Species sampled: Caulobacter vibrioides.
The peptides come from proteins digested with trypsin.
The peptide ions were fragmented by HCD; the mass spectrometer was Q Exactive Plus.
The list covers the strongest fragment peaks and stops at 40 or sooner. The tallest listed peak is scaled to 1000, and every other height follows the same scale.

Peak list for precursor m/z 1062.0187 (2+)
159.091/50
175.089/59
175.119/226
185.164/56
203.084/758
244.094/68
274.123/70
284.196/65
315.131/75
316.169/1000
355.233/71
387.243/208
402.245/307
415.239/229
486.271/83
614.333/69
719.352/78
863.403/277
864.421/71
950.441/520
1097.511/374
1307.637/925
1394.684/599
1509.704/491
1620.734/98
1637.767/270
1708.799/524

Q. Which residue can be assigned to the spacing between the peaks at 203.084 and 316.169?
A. The spacing of 113.085 matches leucine or isoleucine (L/I), whose residue mass is 113.084.

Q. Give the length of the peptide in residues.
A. The peptide is 20 residues long.

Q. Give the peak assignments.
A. [(316.169, "b3"), (1307.637, "y12"), (203.084, "b2"), (1394.684, "y13"), (1708.799, "y16"), (950.441, "y9"), (1509.704, "y14"), (1097.511, "y10"), (402.245, "y3"), (863.403, "y8"), (1637.767, "y15"), (415.239, "b4"), (175.119, "y1"), (387.243, "a4"), (1620.734, "y15-17"), (486.271, "b5"), (719.352, "y6"), (315.131, "int. AQD"), (355.233, "int. ALVA"), (614.333, "b6"), (244.094, "int. QD"), (284.196, "int. ALV"), (175.089, "a2")]

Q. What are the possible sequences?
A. MALVAQDSPLFSGSAMDNIR (confident)